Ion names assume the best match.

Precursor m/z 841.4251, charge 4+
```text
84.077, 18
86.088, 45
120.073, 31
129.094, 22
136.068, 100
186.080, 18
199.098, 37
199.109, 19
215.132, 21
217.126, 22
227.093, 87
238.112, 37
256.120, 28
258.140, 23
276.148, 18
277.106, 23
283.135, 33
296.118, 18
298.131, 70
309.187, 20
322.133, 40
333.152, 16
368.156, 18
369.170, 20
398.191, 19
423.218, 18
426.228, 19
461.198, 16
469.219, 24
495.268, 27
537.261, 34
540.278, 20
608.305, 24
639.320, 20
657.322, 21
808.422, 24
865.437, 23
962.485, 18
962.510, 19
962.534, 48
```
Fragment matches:
322.13 → b3
537.26 → y4
608.31 → y5
808.42 → y7
258.14 → y2-H2O
865.44 → y8
657.32 → y13-NH3++
423.22 → y3
276.15 → y2
962.49 → y9
Possible identities:
* TGYFLLEDGNKIEFELYPEAAPGTVANFEK - weak
Measured neutral mass: 3361.671 Da

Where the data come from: Sample: Bacillus subtilis. Sample details: extract: phosphopeptide enrichment. The peptides come from proteins digested with trypsin. Note that the instrument was TripleTOF 5600.